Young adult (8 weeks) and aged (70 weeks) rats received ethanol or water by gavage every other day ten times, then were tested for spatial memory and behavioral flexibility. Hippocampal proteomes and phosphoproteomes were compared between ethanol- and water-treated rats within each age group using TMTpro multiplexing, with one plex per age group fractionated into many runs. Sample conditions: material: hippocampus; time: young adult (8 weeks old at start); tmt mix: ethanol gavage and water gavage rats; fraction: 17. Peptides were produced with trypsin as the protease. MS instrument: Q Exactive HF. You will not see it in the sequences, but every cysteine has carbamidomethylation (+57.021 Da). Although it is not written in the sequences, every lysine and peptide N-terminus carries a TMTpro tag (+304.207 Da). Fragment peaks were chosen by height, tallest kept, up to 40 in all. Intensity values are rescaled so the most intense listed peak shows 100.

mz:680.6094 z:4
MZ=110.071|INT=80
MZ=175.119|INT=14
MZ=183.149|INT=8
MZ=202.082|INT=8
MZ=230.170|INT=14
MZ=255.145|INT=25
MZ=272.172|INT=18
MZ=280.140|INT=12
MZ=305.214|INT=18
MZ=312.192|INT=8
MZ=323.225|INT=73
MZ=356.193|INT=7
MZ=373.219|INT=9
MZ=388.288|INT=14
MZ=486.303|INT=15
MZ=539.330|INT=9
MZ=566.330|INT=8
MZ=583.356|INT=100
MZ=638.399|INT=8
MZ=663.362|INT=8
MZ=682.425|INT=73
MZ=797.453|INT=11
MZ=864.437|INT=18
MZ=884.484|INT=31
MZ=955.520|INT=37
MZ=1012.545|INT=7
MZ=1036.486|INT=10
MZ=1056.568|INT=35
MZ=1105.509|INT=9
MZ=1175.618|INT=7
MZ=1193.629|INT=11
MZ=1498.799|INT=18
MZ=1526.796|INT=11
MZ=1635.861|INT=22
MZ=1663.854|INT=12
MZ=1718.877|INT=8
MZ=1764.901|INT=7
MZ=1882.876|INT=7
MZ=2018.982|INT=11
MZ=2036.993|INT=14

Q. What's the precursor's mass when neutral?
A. 2718.408 Da, calculated as (m/z − 1.00728) × 4.

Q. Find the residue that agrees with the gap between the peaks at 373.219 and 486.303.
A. The gap equals 113.084 and corresponds to leucine or isoleucine (L/I), which has a residue mass of 113.084.

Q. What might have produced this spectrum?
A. SNDKDGDSVHTASDVPLTPR (confidence 0.99)

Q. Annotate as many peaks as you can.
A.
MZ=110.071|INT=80 Imm-H
MZ=175.119|INT=14 y1
MZ=183.149|INT=8 ?
MZ=202.082|INT=8 ?
MZ=230.170|INT=14 ?
MZ=255.145|INT=25 y2-NH3
MZ=272.172|INT=18 y2
MZ=280.140|INT=12 ?
MZ=305.214|INT=18 intact tag
MZ=312.192|INT=8 PLT internal
MZ=323.225|INT=73 ?
MZ=356.193|INT=7 y3-NH3
MZ=373.219|INT=9 y3
MZ=388.288|INT=14 ?
MZ=486.303|INT=15 y4
MZ=539.330|INT=9 ?
MZ=566.330|INT=8 y5-NH3
MZ=583.356|INT=100 y5
MZ=638.399|INT=8 ?
MZ=663.362|INT=8 DKD internal
MZ=682.425|INT=73 y6
MZ=797.453|INT=11 y7
MZ=864.437|INT=18 ?
MZ=884.484|INT=31 y8
MZ=955.520|INT=37 y9
MZ=1012.545|INT=7 ?
MZ=1036.486|INT=10 ?
MZ=1056.568|INT=35 y10
MZ=1105.509|INT=9 ?
MZ=1175.618|INT=7 y11-H2O
MZ=1193.629|INT=11 y11
MZ=1498.799|INT=18 a9
MZ=1526.796|INT=11 b9
MZ=1635.861|INT=22 a10
MZ=1663.854|INT=12 b10
MZ=1718.877|INT=8 ?
MZ=1764.901|INT=7 b11
MZ=1882.876|INT=7 ?
MZ=2018.982|INT=11 ?
MZ=2036.993|INT=14 ?

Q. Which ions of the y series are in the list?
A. y1, y2, y3, y4, y5, y6, y7, y8, y9, y10 and y11.